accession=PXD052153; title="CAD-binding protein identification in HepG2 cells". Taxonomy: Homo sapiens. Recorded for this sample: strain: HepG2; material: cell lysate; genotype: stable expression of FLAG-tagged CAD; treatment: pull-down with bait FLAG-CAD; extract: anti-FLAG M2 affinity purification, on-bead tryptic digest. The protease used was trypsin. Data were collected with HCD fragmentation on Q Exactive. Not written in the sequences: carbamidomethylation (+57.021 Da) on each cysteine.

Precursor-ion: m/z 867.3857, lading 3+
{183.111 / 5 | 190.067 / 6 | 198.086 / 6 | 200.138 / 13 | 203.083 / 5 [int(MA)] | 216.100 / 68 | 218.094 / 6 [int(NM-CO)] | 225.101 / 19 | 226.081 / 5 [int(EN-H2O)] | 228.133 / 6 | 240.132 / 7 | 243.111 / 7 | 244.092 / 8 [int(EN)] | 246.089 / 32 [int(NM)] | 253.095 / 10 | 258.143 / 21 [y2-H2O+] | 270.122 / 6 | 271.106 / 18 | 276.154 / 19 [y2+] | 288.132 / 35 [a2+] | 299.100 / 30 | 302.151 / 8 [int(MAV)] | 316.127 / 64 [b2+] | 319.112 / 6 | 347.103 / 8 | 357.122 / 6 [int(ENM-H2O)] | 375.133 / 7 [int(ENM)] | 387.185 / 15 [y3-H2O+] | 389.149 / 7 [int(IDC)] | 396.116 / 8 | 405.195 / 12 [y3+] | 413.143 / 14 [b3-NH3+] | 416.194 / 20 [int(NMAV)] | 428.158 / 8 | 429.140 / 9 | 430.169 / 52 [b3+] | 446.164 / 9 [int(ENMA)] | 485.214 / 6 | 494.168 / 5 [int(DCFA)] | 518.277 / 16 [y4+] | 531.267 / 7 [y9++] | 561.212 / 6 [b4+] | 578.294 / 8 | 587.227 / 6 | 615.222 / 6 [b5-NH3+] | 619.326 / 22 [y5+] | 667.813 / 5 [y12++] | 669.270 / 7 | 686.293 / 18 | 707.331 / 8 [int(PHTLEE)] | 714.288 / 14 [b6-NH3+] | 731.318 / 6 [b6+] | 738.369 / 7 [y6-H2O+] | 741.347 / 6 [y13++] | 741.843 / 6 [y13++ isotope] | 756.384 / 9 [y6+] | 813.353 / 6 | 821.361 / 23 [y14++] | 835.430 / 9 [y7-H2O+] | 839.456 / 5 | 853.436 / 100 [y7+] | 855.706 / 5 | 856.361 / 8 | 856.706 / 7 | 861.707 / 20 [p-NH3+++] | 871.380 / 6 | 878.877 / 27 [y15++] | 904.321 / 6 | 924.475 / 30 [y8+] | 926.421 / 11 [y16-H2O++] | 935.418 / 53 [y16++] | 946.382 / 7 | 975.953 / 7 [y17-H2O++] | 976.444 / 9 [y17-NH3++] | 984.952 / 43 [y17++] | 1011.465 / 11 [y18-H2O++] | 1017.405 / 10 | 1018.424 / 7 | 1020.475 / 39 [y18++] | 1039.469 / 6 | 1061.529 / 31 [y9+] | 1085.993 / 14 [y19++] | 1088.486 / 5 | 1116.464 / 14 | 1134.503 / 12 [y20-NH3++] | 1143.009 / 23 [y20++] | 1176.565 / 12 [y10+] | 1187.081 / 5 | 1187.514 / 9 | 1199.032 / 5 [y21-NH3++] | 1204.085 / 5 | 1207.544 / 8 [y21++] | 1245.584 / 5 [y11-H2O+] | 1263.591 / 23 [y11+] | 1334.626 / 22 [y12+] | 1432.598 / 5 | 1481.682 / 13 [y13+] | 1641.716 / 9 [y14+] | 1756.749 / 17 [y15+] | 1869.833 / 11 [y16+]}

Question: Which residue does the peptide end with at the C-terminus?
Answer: Lysine (K)

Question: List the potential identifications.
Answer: WENMAVIDCFASDHAPHTLEEK
Probability correct: 0.99

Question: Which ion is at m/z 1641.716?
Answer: The m/z 1641.716 peak is y14+, meaning the last 14 residues (CFASDHAPHTLEEK), charge 1+.